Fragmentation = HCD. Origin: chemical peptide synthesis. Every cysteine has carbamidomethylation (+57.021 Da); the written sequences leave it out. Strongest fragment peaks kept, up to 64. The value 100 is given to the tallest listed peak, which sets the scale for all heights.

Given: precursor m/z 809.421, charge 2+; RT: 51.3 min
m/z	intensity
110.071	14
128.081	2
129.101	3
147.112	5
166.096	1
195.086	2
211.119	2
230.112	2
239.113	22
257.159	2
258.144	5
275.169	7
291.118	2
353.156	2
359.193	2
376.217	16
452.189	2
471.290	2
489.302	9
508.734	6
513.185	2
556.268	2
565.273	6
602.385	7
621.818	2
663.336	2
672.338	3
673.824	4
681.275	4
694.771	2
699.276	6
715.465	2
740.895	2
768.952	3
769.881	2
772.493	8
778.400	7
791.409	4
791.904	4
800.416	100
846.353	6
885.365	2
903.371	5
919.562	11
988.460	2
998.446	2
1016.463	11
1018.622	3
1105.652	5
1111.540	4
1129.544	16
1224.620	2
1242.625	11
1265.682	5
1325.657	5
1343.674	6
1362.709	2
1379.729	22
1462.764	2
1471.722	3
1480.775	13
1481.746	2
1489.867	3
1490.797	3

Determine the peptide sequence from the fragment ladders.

The neutral mass is 1616.827 Da for the 2+ precursor at m/z 809.421.

Reading the y ions from the C-terminus, with water plus a proton (19.018) as the start:
y1 147.112: +128.094 = K
y2 275.169: +128.057 = Q
y3 376.217: +101.048 = T
y4 489.302: +113.085 = L/I
y5 602.385: +113.083 = L/I
y6 715.465: +113.080 = L/I
y7 772.493: +57.028 = G
y8 919.562: +147.069 = F
y9 1018.622: +99.060 = V
y10 1105.652: +87.030 = S
y11 1265.682: +160.030 = C(+57.02)
y12 1379.729: +114.047 = N
y13 1480.775: +101.046 = T
Whole peptide (MH+) minus the last y ion: 137.06 = H

The b series is read from the N-terminus and starts from a proton (1.007):
b2 239.113: +238.106 = a gap (could be H + T, in either order)
b3 353.156: +114.043 = N
b4 513.185: +160.029 = C(+57.02)
b(n) 699.276: +186.091 = a gap (could be W, or S + V, in either order)
b(n) 846.353: +147.077 = F
b(n) 903.371: +57.018 = G
b(n) 1016.463: +113.092 = L/I
b(n) 1129.544: +113.081 = L/I
b(n) 1242.625: +113.081 = L/I
b(n) 1343.674: +101.049 = T
b(n) 1471.722: +128.048 = Q
The last b ion falls 128.10 short of MH+ minus water, which corresponds to K

Peptide matched to the spectrum: HTNCSVFGLLLTQK, computed mass 1616.834 Da. The steps do not tell L from I, so the letters chosen there are not shown by the ladders.

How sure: 99%
Marked peaks: 800.416 = prec-18^2+ | 1379.729 = y12 | 239.113 = b2 | 376.217 = y3 | 1129.544 = b10 | 110.071 = imm H | 1480.775 = y13 | 1242.625 = b11 | 1016.463 = b9 | 919.562 = y8 | 489.302 = y4 | 772.493 = y7 | 275.169 = y2 | 602.385 = y5 | 699.276 = b6 | 565.273 = b10^2+ | 846.353 = b7 | 508.734 = b9^2+ | 1343.674 = b12 | 147.112 = y1 | 258.144 = y2-17 | 1105.652 = y10 | 903.371 = b8 | 1265.682 = y11 | 1325.657 = b12-18 | 1111.540 = b10-18 | 681.275 = b6-18 | 1018.622 = y9 | 129.101 = y1-18 | 672.338 = b12^2+ | 1471.722 = b13 | 513.185 = b4 | 257.159 = y2-18 | 211.119 = a2 | 452.189 = b8^2+ | 621.818 = b11^2+ | 998.446 = b9-18 | 230.112 = TQ internal | 988.460 = a9 | 1224.620 = b11-18 | 359.193 = y3-17 | 471.290 = y4-18 | 740.895 = y13^2+ | 353.156 = b3 | 715.465 = y6 | 1362.709 = y12-17 | 663.336 = b12-18^2+ | 885.365 = b8-18 | 1462.764 = y13-18 | 556.268 = b10-18^2+